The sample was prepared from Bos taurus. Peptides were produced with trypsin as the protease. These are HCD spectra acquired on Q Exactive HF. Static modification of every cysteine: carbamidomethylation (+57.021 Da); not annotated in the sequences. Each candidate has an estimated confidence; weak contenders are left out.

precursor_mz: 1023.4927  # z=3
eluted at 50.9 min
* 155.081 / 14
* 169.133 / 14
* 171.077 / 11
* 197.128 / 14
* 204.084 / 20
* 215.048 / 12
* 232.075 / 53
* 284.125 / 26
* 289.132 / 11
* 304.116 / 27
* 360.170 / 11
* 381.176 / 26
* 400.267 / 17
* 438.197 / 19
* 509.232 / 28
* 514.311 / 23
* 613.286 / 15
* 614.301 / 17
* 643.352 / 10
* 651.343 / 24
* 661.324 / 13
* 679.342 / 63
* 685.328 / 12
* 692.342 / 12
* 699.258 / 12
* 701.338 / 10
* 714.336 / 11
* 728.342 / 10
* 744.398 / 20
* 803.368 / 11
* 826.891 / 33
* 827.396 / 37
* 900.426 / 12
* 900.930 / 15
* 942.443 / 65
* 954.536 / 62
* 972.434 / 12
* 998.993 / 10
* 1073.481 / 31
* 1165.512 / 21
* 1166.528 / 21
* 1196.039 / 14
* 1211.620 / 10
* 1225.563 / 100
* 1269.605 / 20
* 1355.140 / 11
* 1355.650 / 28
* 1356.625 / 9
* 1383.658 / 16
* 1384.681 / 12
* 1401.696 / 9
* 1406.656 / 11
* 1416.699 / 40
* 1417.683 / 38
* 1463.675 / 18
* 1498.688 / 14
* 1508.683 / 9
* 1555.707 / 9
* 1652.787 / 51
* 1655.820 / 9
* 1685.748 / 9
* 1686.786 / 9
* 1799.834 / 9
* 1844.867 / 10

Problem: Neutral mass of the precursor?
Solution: In daltons, 3067.456, from (m/z − 1.00728) × 3.

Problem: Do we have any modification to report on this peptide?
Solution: Affirmative: deamidation on N16.

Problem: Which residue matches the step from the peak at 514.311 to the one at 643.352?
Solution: The gap is 129.041, which matches glutamate (E), residue mass 129.043.

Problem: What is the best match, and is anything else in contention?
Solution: ACKPDLSAETPVFPGN(deam)GDEQPLTENPRK - 98%

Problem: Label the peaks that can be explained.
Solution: 400.267 -> y3, 514.311 -> y4, 643.352 -> y5, 744.398 -> y6, 954.536 -> y8, 1211.620 -> y10, 692.342 -> y12++, 1498.688 -> y13, 1555.707 -> y14, 1652.787 -> y15, 826.891 -> y15++, 1799.834 -> y16, 900.426 -> y16++, 1355.140 -> y25++, 232.075 -> b2, 360.170 -> b3, 685.328 -> b6, 972.434 -> b9, 1073.481 -> b10, 1269.605 -> b12, 1416.699 -> b13, 1685.748 -> b16, 1383.658 -> b26++, 204.084 -> a2, 827.396 -> y15++ 13C, 900.930 -> y16++ 13C, 1355.650 -> y25++ 13C

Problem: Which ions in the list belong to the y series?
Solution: y3, y4, y5, y6, y8, y10, y12, y13, y14, y15, y16 and y25.

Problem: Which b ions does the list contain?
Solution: b2, b3, b6, b9, b10, b12, b13, b16 and b26.

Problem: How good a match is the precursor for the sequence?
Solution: Using the theoretical m/z of 1023.4925, one obtains an error of +0.2 ppm.